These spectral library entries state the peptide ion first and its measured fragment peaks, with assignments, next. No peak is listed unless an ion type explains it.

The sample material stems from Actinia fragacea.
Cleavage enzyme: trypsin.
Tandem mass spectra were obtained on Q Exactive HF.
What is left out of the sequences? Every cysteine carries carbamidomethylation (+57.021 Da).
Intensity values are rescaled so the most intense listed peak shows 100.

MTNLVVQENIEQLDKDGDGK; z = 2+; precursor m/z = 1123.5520
129.102  12 = y1-H2O,
204.134  25 = y2,
228.134  13 = internal-NL,
233.094  14 = b2,
327.202  21 = internal-NLV,
329.126  29 = b3-H2O,
329.181  23 = internal-TNL,
347.137  92 = b3,
376.180  27 = y4,
428.249  17 = internal-TNLV,
432.226  39 = a4,
460.220  100 = b4,
491.209  18 = y5,
531.293  19 = a5,
559.289  49 = b5,
619.301  19 = y6,
658.360  16 = b6,
734.327  31 = y7,
844.403  15 = y15++,
847.411  20 = y8,
975.468  17 = y9,
1104.509  27 = y10,
1115.037  33 = parent-NH3++,
1217.602  15 = y11,
1331.641  35 = y12,
1460.674  39 = y13,
1571.716  39 = y14-NH3,
1588.736  35 = y14,
1589.739  44 = y14 13C,
1670.778  14 = y15-NH3,
1671.795  16 = y15-NH3 13C,
1687.800  69 = y15,
1688.807  85 = y15 13C,
1786.865  23 = y16
Confidence: high

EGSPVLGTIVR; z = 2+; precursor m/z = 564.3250
102.055  5 = a1,
157.097  4 = internal-SP-CO,
167.081  3 = internal-SP-H2O,
169.060  5 = b2-H2O,
169.133  43 = internal-PV-CO,
171.112  3 = internal-LG,
175.118  15 = y1,
185.091  4 = internal-SP,
185.164  46 = internal-VL-CO,
187.071  10 = b2,
197.128  23 = internal-PV,
213.159  44 = internal-VL,
215.138  3 = internal-TI,
256.092  6 = b3-H2O,
257.160  4 = y2-NH3,
266.149  8 = internal-SPV-H2O,
274.103  4 = b3,
274.187  3 = y2,
284.159  4 = internal-SPV,
310.211  5 = internal-PVL,
353.144  11 = b4-H2O,
387.270  4 = y3,
427.775  16 = y8++,
452.213  8 = b5-H2O,
462.287  5 = y9-H2O++,
488.318  7 = y4,
545.339  69 = y5,
640.411  5 = y6-H2O,
658.423  100 = y6,
757.491  25 = y7,
854.544  36 = y8
Confidence: high

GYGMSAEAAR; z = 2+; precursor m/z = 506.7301
102.055  4 = immonium E,
104.053  7 = immonium M,
131.081  7 = internal-SA-CO,
136.075  54 = immonium Y,
158.092  4 = y1-NH3,
159.076  11 = internal-SA,
161.074  6 = internal-GM-CO,
175.119  18 = y1,
189.069  4 = internal-GM,
193.097  100 = a2,
221.092  30 = b2,
229.129  2 = y2-NH3,
246.156  3 = y2,
278.113  49 = b3,
300.166  3 = y3-NH3,
317.192  13 = y3,
359.155  4 = internal-SAEA,
446.235  10 = y4,
497.722  10 = parent-H2O++,
517.272  21 = y5,
586.293  3 = y6-H2O,
604.303  82 = y6,
735.344  20 = y7,
774.351  3 = y8-H2O,
775.343  3 = y8-NH3,
792.365  97 = y8
Confidence: high

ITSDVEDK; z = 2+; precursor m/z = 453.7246
129.102  44 = y1-H2O,
130.086  16 = y1-NH3,
147.112  24 = y1,
187.143  57 = a2,
189.087  9 = internal-TS,
197.128  7 = b2-H2O,
203.065  8 = internal-SD,
215.138  35 = b2,
244.128  11 = y2-H2O,
262.138  44 = y2,
302.133  14 = internal-SDV,
304.112  18 = internal-TSD,
344.144  12 = internal-DVE,
373.169  32 = y3-H2O,
391.179  28 = y3,
403.179  7 = internal-TSDV,
490.247  24 = y4,
605.275  14 = y5,
692.306  100 = y6,
793.352  97 = y7
Confidence: high

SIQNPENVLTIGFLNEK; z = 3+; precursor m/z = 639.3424
101.071  24 = immonium Q,
120.080  100 = immonium F,
129.102  20 = y1-H2O,
147.112  27 = y1,
173.128  36 = a2,
201.123  23 = b2,
329.180  10 = b3,
341.143  27 = internal-NPE,
373.167  11 = y3-NH3,
390.195  24 = y3,
443.221  15 = b4,
503.279  11 = y4,
650.350  11 = y5,
707.368  70 = y6,
783.357  17 = b7,
820.446  26 = y7,
865.398  13 = b8-NH3,
882.423  15 = b8,
921.498  45 = y8,
1034.579  18 = y9
Confidence: high

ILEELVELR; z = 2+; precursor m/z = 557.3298
102.055  8 = immonium E,
175.118  13 = y1,
199.179  66 = a2,
201.122  26 = internal-VE-CO,
215.138  12 = internal-LE-CO,
227.174  26 = b2,
229.117  23 = internal-VE,
243.133  12 = internal-LE,
288.202  17 = y2,
354.163  5 = internal-LEE-H2O,
356.215  6 = b3,
372.174  9 = internal-LEE,
417.243  15 = y3,
516.311  19 = y4,
629.395  30 = y5,
758.435  30 = y6,
869.466  9 = y7-H2O,
887.479  100 = y7
Confidence: high